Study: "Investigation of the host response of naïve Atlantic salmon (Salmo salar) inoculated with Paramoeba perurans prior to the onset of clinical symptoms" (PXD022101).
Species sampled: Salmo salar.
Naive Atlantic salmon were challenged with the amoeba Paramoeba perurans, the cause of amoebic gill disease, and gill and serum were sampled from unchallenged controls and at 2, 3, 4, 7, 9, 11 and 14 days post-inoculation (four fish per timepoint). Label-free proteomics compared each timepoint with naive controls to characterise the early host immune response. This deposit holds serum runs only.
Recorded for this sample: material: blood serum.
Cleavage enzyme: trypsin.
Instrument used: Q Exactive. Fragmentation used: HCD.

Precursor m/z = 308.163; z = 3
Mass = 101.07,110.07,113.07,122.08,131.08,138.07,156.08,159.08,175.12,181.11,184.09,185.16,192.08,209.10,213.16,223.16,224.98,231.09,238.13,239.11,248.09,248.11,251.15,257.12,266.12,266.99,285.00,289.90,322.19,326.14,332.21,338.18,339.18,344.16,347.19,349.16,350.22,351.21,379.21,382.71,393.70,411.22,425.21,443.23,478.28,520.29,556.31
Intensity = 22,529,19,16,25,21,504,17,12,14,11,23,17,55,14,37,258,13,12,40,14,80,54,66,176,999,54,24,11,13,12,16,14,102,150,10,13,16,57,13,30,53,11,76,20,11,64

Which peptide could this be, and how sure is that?
TGAHLVSTH
Estimated probability: 99%

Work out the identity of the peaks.
immonium H	110.07
a2	131.08
y1-H2O	138.07
y1	156.08
b2	159.08
internal AH-CO	181.11
b4++	184.09
internal LV-CO	185.16
internal AH	209.10
internal LV	213.16
internal HL-CO	223.16
y2-H2O	239.11
internal HL	251.15
y2	257.12
internal GAH	266.12
internal AHL	322.19
y3-H2O	326.14
y6-H2O++	338.18
y3	344.16
y6++	347.19
b4-H2O	349.16
internal HLV	350.22
internal GAHL	379.21
y7++	382.71
y8++	411.22
y4-H2O	425.21
y4	443.23
y5	556.31